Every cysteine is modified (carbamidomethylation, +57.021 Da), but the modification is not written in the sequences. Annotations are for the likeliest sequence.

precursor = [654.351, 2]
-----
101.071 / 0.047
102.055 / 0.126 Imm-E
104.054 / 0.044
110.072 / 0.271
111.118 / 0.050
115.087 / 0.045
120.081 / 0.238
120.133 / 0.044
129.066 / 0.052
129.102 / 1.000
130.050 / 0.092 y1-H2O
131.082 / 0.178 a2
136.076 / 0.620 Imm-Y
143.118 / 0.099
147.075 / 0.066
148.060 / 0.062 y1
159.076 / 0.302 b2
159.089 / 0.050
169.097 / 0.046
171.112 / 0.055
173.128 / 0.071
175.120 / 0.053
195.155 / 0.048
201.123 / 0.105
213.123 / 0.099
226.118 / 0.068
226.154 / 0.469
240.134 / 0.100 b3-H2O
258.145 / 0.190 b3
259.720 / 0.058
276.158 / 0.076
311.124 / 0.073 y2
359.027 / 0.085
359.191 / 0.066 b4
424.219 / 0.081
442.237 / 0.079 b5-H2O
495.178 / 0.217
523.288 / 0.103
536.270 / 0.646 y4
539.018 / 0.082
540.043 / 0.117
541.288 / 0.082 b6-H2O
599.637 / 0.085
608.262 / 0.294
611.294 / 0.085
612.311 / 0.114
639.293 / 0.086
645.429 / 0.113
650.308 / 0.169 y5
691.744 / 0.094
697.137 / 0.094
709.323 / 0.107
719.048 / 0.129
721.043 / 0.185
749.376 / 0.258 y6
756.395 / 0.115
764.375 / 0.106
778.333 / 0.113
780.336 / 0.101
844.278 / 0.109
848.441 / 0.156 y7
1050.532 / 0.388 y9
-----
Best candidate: SAVTTVVNPKYE
ID confidence: probable
Alternative assignments: none close
Mods: none
Formula: C58H94N14O20
Bonds covered: 9 of 11
Species: Mus musculus
Peptide ends: one end was not made by the enzyme
Order taken from the database: S1-A2, P9-K10

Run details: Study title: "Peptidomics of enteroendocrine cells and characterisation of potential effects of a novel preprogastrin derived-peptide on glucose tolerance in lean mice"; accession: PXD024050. This one is from Mus musculus. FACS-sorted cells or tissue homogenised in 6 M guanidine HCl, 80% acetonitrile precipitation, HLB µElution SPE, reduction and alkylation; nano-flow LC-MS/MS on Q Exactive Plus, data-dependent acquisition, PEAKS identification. The peptides result from digestion with trypsin.